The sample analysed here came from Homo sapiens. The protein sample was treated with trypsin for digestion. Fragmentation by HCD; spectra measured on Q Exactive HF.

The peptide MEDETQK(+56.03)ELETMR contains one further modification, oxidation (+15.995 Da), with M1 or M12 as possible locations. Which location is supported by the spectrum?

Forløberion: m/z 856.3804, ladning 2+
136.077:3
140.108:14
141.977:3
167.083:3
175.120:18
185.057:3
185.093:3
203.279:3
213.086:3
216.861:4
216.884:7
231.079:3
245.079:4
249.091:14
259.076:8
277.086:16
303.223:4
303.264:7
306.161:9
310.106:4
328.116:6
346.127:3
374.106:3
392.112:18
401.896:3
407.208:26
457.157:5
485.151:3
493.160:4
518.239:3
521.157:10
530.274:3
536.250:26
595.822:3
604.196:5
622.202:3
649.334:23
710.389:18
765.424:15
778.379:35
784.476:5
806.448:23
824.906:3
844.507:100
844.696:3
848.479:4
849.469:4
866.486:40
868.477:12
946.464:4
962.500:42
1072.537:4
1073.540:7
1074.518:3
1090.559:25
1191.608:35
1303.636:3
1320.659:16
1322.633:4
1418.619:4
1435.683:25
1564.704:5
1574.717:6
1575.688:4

The modification must be on M1, not on M12, to fit y6 at 778.379, y7 at 962.500 and y9 at 1191.608. The site is M1, that is, M(+15.99)EDETQK(+56.03)ELETMR.

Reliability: good, 90%
Explained peaks: 175.120 y1 | 213.086 b2-CH4SO | 245.079 int(ED) | 249.091 a2 | 259.076 b2-H2O | 277.086 b2 | 306.161 y2 | 328.116 b3-CH4SO | 346.127 int(DET) | 374.106 b3-H2O | 392.112 b3 | 407.208 y3 | 457.157 b4-CH4SO | 493.160 a4 | 518.239 y4-H2O | 521.157 b4 | 536.250 y4 | 604.196 b5-H2O | 622.202 b5 | 649.334 y5 | 778.379 y6 | 962.500 y7 | 1072.537 y8-H2O | 1073.540 y8-NH3 | 1090.559 y8 | 1191.608 y9 | 1303.636 y10-NH3 | 1320.659 y10 | 1435.683 y11 | 1564.704 y12